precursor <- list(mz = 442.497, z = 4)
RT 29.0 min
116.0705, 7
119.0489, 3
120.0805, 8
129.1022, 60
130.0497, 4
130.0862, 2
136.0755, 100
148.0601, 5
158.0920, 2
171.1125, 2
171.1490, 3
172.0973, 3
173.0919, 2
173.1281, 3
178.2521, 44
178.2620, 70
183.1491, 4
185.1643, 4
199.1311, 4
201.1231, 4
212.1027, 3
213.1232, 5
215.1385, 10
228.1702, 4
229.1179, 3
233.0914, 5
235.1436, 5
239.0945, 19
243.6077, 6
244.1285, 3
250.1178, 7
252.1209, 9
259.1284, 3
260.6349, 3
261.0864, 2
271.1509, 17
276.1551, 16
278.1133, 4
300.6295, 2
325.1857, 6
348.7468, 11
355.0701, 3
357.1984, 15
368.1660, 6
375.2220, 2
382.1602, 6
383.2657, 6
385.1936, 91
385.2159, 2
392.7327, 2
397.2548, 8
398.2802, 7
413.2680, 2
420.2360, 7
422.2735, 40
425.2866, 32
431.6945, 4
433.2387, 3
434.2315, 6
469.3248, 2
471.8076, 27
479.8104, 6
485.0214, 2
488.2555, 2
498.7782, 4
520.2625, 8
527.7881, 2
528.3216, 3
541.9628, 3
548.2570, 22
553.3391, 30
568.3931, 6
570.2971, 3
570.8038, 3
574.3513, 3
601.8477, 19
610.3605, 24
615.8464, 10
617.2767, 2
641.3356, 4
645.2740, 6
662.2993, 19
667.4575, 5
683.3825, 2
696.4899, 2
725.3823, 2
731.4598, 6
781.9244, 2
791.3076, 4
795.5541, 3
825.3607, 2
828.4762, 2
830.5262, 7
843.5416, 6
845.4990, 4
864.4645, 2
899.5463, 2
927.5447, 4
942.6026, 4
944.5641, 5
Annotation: 130.0497: y1-H2O+; 136.0755: imm(Y); 148.0601: y1+; 228.1702: int. KV; 250.1178: int. NY-CO; 259.1284: y2-NH3+; 271.1509: b2+; 276.1551: y2+; 278.1133: int. NY; 357.1984: a3+; 368.1660: b3-NH3+; 375.2220: y3+; 385.1936: b3+; 413.2680: y7-H2O++; 422.2735: y7++; 469.3248: int. IRAK; 471.8076: y8++; 520.2625: a4+; 548.2570: b4+; 553.3391: y9++; 574.3513: y5+; 601.8477: y10-NH3++; 610.3605: y10++; 645.2740: b5-NH3+; 662.2993: b5+; 683.3825: y11-NH3++; 825.3607: b6+; 843.5416: y7+; 942.6026: y8+
Rank 1: RNNYNYVIRAKVKE
Estimated confidence: very high
Lower-ranked matches: nothing close
Mods: none
Calculated mass: 1765.9588 Da
Share of listed intensity explained: 49%
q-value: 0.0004
From protein: Secreted frizzled-related protein 3 (FRZB, Q92765)
Neutral mass: 1765.959 Da

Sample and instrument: organism=Homo sapiens. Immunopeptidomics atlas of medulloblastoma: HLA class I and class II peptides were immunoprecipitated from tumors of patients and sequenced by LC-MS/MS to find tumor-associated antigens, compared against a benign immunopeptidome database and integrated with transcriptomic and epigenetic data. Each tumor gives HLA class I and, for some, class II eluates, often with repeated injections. Conditions of this sample: material: brain tumor tissue; clinical group: medulloblastoma; extract: HLA class II immunoprecipitation (Tü39 and L243). No enzymatic digestion preceded the measurement of these peptides. Run on Orbitrap Fusion Lumos, fragmented with HCD.